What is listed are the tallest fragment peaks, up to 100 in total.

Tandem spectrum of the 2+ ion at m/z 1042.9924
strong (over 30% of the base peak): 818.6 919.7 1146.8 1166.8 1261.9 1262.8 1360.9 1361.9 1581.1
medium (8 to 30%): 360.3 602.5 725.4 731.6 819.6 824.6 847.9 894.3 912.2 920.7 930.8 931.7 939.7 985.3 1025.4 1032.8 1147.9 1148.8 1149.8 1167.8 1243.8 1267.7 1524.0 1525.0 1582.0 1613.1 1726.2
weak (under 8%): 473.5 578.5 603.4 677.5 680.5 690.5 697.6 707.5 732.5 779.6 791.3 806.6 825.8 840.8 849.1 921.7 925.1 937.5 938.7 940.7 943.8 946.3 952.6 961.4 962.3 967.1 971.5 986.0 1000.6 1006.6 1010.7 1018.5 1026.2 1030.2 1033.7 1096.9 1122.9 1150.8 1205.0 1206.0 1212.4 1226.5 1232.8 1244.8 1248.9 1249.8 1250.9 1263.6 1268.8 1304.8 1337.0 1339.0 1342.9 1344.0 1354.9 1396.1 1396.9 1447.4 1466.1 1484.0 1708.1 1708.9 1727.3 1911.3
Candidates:
* FDELGYVDNITSEEIGGAR (prob. 99%)
Chemical formula: C90H137N23O34 | Calculated mass: 2083.9698 Da | Error: +0.2 ppm | Bond coverage: 14 of 18
Labelled peaks:
m/z 360.3: y4
m/z 473.5: y5
m/z 602.5: y6
m/z 603.4: y6 iso1
m/z 697.6: a6
m/z 707.5: b6-18
m/z 725.4: b6
m/z 731.6: y7
m/z 732.5: y7 iso1
m/z 791.3: y15^2+
m/z 806.6: b7-18
m/z 818.6: y8
m/z 819.6: y8 iso1
m/z 824.6: b7
m/z 825.8: b7 iso1
m/z 847.9: y16^2+
m/z 912.2: y17^2+
m/z 919.7: y9
m/z 920.7: y9 iso1
m/z 939.7: b8
m/z 940.7: b8 iso1
m/z 1032.8: y10
m/z 1033.7: y10 iso1
m/z 1146.8: y11
m/z 1147.9: y11 iso1
m/z 1148.8: b10-18
m/z 1149.8: b10-18 iso1
m/z 1166.8: b10
m/z 1167.8: b10 iso1
m/z 1243.8: y12-18
m/z 1249.8: b11-18
m/z 1250.9: b11-17
m/z 1261.9: y12
m/z 1262.8: y12 iso1
m/z 1267.7: b11
m/z 1268.8: b11 iso1
m/z 1342.9: y13-18
m/z 1354.9: b12
m/z 1360.9: y13
m/z 1361.9: y13 iso1
m/z 1484.0: b13
m/z 1524.0: y14
m/z 1525.0: y14 iso1
m/z 1581.1: y15
m/z 1582.0: y15 iso1
m/z 1613.1: b14
m/z 1708.1: b15-18
m/z 1708.9: b15-17
m/z 1726.2: b15
m/z 1727.3: b15 iso1

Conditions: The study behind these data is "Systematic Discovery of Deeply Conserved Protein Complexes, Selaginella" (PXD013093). Taxonomy: Selaginella moellendorffii. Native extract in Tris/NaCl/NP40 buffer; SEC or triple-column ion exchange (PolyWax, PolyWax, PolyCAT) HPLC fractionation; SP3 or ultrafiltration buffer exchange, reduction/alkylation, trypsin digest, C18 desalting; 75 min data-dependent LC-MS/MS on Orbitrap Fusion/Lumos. Sample details: run type: fraction series; material: green tissue; extract: native protein extract, size exclusion chromatography; fraction: SEC fraction 06. Digested with trypsin. MS instrument: Orbitrap Fusion Lumos. Expect fragment mass errors of up to 0.5 m/z.